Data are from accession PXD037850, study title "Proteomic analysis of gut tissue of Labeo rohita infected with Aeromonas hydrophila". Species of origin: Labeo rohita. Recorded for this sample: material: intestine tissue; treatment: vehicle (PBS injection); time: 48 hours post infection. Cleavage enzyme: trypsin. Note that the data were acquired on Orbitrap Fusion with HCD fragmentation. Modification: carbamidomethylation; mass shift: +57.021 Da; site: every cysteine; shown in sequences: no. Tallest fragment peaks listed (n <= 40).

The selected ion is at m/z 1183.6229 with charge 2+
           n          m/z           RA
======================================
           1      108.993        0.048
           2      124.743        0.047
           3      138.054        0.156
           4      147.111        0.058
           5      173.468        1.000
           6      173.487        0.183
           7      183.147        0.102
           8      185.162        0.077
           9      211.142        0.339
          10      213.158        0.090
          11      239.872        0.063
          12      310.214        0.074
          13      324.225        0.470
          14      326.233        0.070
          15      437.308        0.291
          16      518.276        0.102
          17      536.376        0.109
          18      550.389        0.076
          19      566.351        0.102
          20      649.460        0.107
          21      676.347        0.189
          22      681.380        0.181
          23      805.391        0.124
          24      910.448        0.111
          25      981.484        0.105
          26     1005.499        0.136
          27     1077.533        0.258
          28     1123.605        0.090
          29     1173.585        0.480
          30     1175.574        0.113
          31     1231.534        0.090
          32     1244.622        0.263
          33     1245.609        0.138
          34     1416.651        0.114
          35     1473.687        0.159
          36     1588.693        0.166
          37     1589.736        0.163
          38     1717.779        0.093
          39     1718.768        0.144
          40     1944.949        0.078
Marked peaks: 147.11 [y1+], 185.16 [a2+], 213.16 [b2+], 310.21 [b3+], 324.23 [internal PLL], 437.31 [internal PLLL], 518.28 [y4+], 536.38 [b5+], 566.35 [internal PLLLE], 649.46 [b6+], 676.35 [y6+], 681.38 [internal PLLLED], 805.39 [y7+], 1005.50 [y9+], 1077.53 [y21++], 1173.59 [y11+], 1244.62 [y12+], 1416.65 [y14+], 1473.69 [y15+], 1588.69 [y16+], 1717.78 [y17+], 1718.77 [y17+ isotope]
Candidate sequences:
  LVPLLLEDGGDAPASLESALEEK: 0.99
Intensity explained: 56%
Cleavages seen: 14 of 22
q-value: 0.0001
Measured neutral mass: 2365.231 Da
Order not shown by the fragments: L1-V2, G10-D11, P13-A14, S15-L16, S18-A19, L20-E22